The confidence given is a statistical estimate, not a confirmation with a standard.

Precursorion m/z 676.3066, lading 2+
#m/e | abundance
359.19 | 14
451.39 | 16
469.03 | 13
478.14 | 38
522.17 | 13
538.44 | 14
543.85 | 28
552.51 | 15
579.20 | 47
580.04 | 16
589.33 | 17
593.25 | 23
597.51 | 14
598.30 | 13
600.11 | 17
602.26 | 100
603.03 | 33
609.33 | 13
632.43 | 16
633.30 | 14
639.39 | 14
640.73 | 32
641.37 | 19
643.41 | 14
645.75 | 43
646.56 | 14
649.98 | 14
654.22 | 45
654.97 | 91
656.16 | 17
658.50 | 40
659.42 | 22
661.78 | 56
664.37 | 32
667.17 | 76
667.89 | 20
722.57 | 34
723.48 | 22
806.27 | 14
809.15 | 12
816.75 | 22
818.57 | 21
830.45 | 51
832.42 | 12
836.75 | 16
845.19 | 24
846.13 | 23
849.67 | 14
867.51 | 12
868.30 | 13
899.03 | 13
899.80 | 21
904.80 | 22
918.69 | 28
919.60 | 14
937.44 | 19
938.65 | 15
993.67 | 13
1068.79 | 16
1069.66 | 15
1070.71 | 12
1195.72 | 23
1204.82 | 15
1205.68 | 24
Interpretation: (+43.01)-LSDYYEEYVK, tentative, 40%
Assigned peaks: 538.44: y4 | 830.45: y6 | 993.67: y7 | 1195.72: y9 | 359.19: b3 | 522.17: b4 | 1205.68: b9

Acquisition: Organism of origin: Bacillus subtilis subsp. subtilis str. 168. Sample conditions: strain: 168 trp+; material: cells; extract: Lys-C digest; method: LTQ Orbitrap Elite, CID. The data were collected using CID fragmentation. Expect fragment mass errors of up to 0.5 m/z.